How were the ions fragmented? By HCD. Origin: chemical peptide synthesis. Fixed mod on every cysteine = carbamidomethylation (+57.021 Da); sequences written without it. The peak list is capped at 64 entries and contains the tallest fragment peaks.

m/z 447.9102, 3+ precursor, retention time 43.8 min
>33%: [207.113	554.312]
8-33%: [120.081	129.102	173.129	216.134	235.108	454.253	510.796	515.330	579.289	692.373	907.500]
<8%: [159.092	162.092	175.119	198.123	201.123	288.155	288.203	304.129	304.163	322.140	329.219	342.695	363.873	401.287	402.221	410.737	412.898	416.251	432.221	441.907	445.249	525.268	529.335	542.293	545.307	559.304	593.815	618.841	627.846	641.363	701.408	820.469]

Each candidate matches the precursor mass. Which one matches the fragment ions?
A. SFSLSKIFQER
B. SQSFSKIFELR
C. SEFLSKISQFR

A, SFSLSKIFQER. A count of matched b and y ions gives 14 for A, 3 for B and 3 for C.

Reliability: 99%
Ion assignments: 120.081 is imm. F | 173.129 is int SL-CO | 175.119 is y1 | 198.123 is int SK-H2O | 201.123 is int SL | 207.113 is a2 | 216.134 is int SK | 235.108 is b2 | 288.155 is int SLS | 304.129 is b3-H2O | 304.163 is y2 | 322.140 is b3 | 329.219 is int LSK | 402.221 is y6-NH3++ | 410.737 is y6++ | 416.251 is int SLSK | 432.221 is y3 | 441.907 is precursor-H2O+++ | 445.249 is y7-H2O++ | 454.253 is y7++ | 510.796 is y8++ | 545.307 is y9-H2O++ | 554.312 is y9++ | 579.289 is y4 | 618.841 is y10-H2O++ | 627.846 is y10++ | 692.373 is y5 | 820.469 is y6 | 907.500 is y7